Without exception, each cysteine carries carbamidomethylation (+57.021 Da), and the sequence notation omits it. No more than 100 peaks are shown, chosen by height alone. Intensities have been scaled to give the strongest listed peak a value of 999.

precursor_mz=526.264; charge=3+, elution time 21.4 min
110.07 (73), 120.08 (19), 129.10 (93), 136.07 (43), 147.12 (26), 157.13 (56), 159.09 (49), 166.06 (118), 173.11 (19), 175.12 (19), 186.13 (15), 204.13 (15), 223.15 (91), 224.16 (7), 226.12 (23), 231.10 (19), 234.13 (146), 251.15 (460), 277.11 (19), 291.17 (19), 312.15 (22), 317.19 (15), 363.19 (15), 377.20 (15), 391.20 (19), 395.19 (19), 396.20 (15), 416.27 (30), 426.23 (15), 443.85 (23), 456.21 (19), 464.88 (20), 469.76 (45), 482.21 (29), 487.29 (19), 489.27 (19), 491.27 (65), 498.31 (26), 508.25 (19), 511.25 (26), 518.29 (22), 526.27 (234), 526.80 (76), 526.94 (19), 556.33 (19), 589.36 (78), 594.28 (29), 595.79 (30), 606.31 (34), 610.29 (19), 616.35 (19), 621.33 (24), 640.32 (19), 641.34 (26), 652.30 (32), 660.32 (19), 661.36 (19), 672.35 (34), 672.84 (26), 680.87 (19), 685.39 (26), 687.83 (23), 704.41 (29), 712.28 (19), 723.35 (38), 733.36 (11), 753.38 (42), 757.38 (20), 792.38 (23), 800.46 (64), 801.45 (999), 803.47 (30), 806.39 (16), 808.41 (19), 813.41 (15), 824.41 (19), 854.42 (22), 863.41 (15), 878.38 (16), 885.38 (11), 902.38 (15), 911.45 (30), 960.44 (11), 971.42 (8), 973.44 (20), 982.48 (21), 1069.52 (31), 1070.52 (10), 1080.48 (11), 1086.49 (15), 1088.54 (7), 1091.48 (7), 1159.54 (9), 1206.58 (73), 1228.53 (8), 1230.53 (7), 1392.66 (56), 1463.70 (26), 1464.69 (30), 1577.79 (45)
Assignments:
- 129.10: y1-H2O
- 110.07: imm H
- 1206.58: y11
- 491.27: y4
- 157.13: a2
- 1392.66: y12
- 159.09: imm W
- 753.38: y6
- 723.35: b7
- 606.31: y5
- 1069.52: y10
- 911.45: y8
- 1464.69: y13 13C
- 147.12: y1
- 1463.70: y13
- 687.83: y12-H2O 2+
- 854.42: y7
- 982.48: y9
- 824.41: b8
- 120.08: imm F
- 806.39: b8-H2O
- 363.19: y3
- 377.20: y6 2+
- 1086.49: b10
- 1070.52: y10 13C
Candidate: LAWHSAGTFDKESK 99%
Modified residues: none
Chemical formula: C71H105N19O22
Share of listed intensity explained: 20%
Backbone bonds with an ion: 12 of 13
From protein: L-ascorbate peroxidase (E5676_scaffold968G00160, A0A5A7T916)

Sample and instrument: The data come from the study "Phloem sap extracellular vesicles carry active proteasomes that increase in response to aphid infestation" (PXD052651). Taxon: Cucumis melo var. momordica. Conditions of this sample: material: phloem sap extracellular vesicles. Protease for the digest: trypsin. Acquisition was done on TripleTOF 5600.